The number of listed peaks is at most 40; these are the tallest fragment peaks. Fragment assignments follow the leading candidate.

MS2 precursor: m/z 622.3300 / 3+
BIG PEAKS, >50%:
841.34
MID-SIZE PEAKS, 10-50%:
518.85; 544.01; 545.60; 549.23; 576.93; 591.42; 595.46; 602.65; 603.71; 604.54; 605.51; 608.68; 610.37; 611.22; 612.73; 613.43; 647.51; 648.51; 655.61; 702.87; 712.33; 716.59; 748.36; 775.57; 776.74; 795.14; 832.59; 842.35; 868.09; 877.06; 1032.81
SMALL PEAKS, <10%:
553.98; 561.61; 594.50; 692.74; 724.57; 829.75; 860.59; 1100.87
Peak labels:
mz,ion
655.61,y13++
712.33,y14++ +L
776.74,y15++ +E
841.34,y16++ +E
613.43,b6
518.85,b10++
604.54,b12++ +NG
595.46,b12-H2O++ or b6-H2O
Sequence: LAEELGHTANNGLDIAVK
Confidence: good
Not ruled out: none
Calculated monoisotopic mass: 1863.9690 Da | Mass error: -0.5 ppm | Bond coverage: 7 of 17 | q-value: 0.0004 | Order not fixed by the main ion series: L1-A2, H7-N10, N11-G12, L13-K18

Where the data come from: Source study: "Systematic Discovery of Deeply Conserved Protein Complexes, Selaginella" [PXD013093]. Taxon: Selaginella moellendorffii. Recorded for this sample: run type: fraction series; material: green tissue; extract: native protein extract, size exclusion chromatography; fraction: SEC fraction 33. The digesting enzyme was trypsin. Measurements were performed with Orbitrap Fusion Lumos as the instrument. Fragments were measured at unit resolution, so match them within 0.5 m/z.